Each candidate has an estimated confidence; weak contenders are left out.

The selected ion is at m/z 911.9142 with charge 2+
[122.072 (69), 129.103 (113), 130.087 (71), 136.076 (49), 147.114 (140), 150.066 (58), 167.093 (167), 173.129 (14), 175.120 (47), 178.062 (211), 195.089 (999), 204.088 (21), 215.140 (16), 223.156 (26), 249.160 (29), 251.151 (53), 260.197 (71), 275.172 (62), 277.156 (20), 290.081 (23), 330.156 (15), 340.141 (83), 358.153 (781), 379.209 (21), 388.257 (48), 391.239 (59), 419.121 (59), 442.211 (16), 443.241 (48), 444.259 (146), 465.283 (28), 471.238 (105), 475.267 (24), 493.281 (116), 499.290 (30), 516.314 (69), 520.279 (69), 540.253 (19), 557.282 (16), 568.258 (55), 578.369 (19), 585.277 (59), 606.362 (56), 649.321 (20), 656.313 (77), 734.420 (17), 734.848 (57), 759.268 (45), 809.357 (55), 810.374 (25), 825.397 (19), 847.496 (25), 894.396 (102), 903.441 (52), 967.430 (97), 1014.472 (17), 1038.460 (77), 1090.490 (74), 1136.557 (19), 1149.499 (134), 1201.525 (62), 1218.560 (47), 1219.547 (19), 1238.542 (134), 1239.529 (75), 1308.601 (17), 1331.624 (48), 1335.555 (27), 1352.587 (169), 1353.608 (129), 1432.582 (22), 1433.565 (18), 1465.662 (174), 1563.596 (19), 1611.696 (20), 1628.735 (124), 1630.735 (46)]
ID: GHYLNAT[Formyl]AGTC[Carbamidomethyl]EEMIK - 45%; else GHYLNAT[Formyl]AGTC[Carbamidomethyl]EEMLK - 45%
Fragment annotation for the leading candidate: y1-H2O at 129.103; y1-NH3 at 130.087; immonium Y at 136.076; y1 at 147.114; a2 at 167.093; b2 at 195.089; int. YL-CO at 249.160; y2 at 260.197; int. YL at 277.156; int. C[Carbamidomethyl]E at 290.081; a3 at 330.156; b3-H2O at 340.141; b3 at 358.153; y3 at 391.239; int. C[Carbamidomethyl]EE at 419.121; a4 at 443.241; b4 at 471.238; y4 at 520.279; a5 at 557.282; b5-NH3 at 568.258; b5 at 585.277; y5 at 649.321; b6 at 656.313; y6 at 809.357; y8 at 967.430; b10 at 1014.472; y9 at 1038.460; y10-H2O at 1149.499; y11 at 1238.542; y12-NH3 at 1335.555; y12 at 1352.587; b13 at 1432.582; y13 at 1465.662; b14 at 1563.596; y14-NH3 at 1611.696; y14 at 1628.735

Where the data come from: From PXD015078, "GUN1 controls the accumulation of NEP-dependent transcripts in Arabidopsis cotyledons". This one is from Arabidopsis thaliana. Sample details: strain: Col-0; genotype: wild type; material: seedlings (cotyledons); treatment: none (no lincomycin); time: 6 days after sowing; extract: soluble protein fraction. enzyme=trypsin. Spectrometer: Q Exactive.